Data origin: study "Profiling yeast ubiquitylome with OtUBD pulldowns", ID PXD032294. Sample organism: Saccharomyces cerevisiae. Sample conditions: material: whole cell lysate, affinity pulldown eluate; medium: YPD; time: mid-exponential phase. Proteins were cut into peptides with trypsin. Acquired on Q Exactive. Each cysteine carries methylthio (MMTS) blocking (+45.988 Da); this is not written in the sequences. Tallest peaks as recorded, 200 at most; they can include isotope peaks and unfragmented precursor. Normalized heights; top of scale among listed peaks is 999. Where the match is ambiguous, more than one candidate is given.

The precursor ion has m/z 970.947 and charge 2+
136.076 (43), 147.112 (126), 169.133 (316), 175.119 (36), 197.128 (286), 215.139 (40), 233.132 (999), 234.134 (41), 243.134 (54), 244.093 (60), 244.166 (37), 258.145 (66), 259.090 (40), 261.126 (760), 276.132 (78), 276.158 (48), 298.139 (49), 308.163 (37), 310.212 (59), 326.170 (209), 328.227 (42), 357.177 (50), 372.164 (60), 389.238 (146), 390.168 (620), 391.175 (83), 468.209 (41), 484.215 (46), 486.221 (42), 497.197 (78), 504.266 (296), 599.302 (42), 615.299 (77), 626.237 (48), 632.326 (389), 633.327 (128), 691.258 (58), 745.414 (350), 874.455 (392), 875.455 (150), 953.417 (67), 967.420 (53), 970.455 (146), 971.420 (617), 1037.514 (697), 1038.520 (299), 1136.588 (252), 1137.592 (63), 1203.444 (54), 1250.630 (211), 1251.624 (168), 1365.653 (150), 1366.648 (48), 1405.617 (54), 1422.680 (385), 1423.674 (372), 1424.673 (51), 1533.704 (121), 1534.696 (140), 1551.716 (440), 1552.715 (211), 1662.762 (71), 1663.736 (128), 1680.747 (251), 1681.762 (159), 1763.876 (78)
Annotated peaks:
imm. Y	136.076
y1	147.112
b2-CH4SO	197.128
internal LE-CO	215.139
a2	233.132
a2 13C	234.134
internal LE	243.134
internal QD	244.093
y2-H2O	258.145
internal EE	259.090
b2	261.126
y2	276.158
b3-CH4SO	326.170
internal IQD	357.177
b3-H2O	372.164
y3	389.238
b3	390.168
b3 13C	391.175
internal EIQD	486.221
y4	504.266
y5-NH3	615.299
y5	632.326
y5 13C	633.327
b6	691.258
y6	745.414
y7	874.455
y7 13C	875.455
y8	1037.514
y8 13C	1038.520
y9	1136.588
y9 13C	1137.592
y10	1250.630
y10 13C	1251.624
y11	1365.653
y11 13C	1366.648
y12	1422.680
y12 13C	1423.674
y12 13C2	1424.673
y13-H2O	1533.704
y13-NH3	1534.696
y13	1551.716
y13 13C	1552.715
y14-H2O	1662.762
y14-NH3	1663.736
y14	1680.747
y14 13C	1681.762
Best candidate: M(+15.99)LEEGN(+0.98)NVYEIQDLEK
P(correct): 98%
Modifications: oxidation on M1 and deamidation on N6
Bonds covered: 14 of 15
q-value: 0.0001
From protein: Purine-cytosine permease FCY2 (FCY2, P17064)
Organism: Saccharomyces cerevisiae
Neutral mass: 1939.879 Da
Order not shown by the fragments: M1-L2